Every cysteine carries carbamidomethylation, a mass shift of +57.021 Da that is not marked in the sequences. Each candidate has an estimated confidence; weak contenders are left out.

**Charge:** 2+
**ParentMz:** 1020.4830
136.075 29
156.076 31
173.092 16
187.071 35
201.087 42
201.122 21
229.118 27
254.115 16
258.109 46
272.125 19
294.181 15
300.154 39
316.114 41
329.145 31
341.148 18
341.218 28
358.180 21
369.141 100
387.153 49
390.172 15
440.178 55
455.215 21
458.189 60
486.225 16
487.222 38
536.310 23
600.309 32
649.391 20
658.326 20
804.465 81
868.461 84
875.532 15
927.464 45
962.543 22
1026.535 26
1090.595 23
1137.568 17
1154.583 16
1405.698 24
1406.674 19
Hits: {"EAADAIDAEGASAPLM(ox)ELLH": "fairly confident"}
Modifications: oxidation on M16
Chemical formula: C86H138N22O33S
Precursor error: -0.1 ppm
Share of listed intensity explained: 78%
Bonds covered: 9 of 19
Organism: Homo sapiens
Neutral mass: 2038.951 Da
Order not fixed by the main ion series: E1-A2, I6-E9, G10-A11, S12-A13, P14-L15, M16-L19
Assigned peaks: b4-H2O = 369.141, y7 = 868.461, y7-CH4SO = 804.465, b5 = 458.189, b5-H2O = 440.178, b4 = 387.153, int(AAD) = 258.109, b2 = 201.087, int(DAE) = 316.114, int(DAI) = 300.154, int(PLM(ox)E) = 487.222, int(AD) = 187.071, int(PLM(ox)EL) = 600.309, int(AADA) = 329.145, y1 = 156.076, int(ID) = 229.118, y9 = 1026.535, y14-CH4SO = 1405.698, y11-CH4SO = 1090.595, int(ID-CO) = 201.122, int(PLM(ox)) = 358.180, y5 = 658.326, b3 = 272.125, a2 = 173.092, b3-H2O = 254.115, y11 = 1154.583, int(LM(ox)E) = 390.172

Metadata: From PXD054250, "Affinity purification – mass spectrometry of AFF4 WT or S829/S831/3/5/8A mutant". In terms of species, the sample is from Homo sapiens. Sample conditions: strain: HEK293T; material: cells; treatment: insulin; dose: 100 nM; time: 30 min; extract: anti-FLAG immunoprecipitation. The digest was prepared with trypsin. MS/MS acquired on Orbitrap Fusion Lumos. Fragment peaks have been charge-reduced to 1+ wherever their charge could be determined.